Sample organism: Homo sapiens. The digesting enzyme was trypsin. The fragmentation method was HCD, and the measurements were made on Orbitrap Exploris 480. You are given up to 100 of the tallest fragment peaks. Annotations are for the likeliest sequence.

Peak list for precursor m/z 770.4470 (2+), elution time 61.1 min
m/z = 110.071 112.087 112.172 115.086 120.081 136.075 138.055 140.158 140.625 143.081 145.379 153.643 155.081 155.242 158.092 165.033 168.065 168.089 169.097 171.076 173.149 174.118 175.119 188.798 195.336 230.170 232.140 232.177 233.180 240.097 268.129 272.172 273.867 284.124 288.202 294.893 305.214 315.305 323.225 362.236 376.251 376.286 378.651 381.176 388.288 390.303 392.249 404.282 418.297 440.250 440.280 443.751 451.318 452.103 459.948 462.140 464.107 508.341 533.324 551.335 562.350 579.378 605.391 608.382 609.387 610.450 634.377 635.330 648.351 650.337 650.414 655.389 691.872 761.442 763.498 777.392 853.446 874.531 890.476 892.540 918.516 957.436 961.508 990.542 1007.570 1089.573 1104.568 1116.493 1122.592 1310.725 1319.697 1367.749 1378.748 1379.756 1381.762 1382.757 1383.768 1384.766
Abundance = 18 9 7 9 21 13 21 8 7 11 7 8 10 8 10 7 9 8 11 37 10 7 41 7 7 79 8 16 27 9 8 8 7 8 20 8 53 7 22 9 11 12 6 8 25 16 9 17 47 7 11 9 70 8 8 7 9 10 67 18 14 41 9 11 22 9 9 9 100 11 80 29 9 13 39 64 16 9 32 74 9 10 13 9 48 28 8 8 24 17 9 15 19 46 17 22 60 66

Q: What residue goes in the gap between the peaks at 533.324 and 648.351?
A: Gap of 115.027 observed, consistent with residue mass 115.027 for aspartate (D).

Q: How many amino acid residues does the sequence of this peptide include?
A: 8 residues in total.

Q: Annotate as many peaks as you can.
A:
451.32,y1
579.38,y2
650.41,y3
763.50,y4
892.54,y5
1007.57,y6
1122.59,y7
418.30,b1
533.32,b2
648.35,b3
777.39,b4
890.48,b5
961.51,b6
1089.57,b7
562.35,y2-17
874.53,y5-18
990.54,y6-17
390.30,a1
761.44,precursor-18^2+
305.21,intact tag

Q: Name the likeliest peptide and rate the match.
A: (tmtpro)-LDDEIAQK(tmtpro)
Est. probability: 99%

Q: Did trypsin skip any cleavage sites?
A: It has none.

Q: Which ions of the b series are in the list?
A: b1, b2, b3, b4, b5, b6 and b7.